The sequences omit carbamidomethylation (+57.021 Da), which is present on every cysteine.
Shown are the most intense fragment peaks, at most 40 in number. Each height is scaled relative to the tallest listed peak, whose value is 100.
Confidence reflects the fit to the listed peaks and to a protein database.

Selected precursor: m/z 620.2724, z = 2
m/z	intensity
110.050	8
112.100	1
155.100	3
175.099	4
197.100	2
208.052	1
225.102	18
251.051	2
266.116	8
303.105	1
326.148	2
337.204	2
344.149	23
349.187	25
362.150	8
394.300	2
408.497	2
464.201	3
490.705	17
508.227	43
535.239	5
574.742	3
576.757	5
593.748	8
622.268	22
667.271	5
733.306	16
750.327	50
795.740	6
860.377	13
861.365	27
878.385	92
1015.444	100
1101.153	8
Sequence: SHHQQSADSSR
How sure: almost certain
PTMs: none | Calculated monoisotopic mass: 1238.5388 Da | Mass error: -6.9 ppm | Matched intensity: 84% | Cleavages seen: 8 of 10 | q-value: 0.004 | From protein: Filaggrin (FLG, P20930) | Cleavage: one end was not made by the enzyme | Residues the ladder does not order: S9-R11
Ion assignments:
ion	m/z
a2	197.100
b2	225.102
b3-H2O	344.149
y3	349.187
b3	362.150
y4	464.201
y9++	508.227
y5	535.239
y10++	576.757
y6	622.268
y7-NH3	733.306
y7	750.327
y8-H2O	860.377
y8-NH3	861.365
y8	878.385
y9	1015.444

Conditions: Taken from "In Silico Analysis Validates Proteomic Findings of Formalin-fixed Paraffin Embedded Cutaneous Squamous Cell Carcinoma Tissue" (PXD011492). The sample material stems from Homo sapiens. Sample details: material: skin tissue, formalin-fixed paraffin-embedded, laser-capture microdissected; clinical group: normal skin. Enzymatic digestion was performed using trypsin. Instrument: LTQ Orbitrap.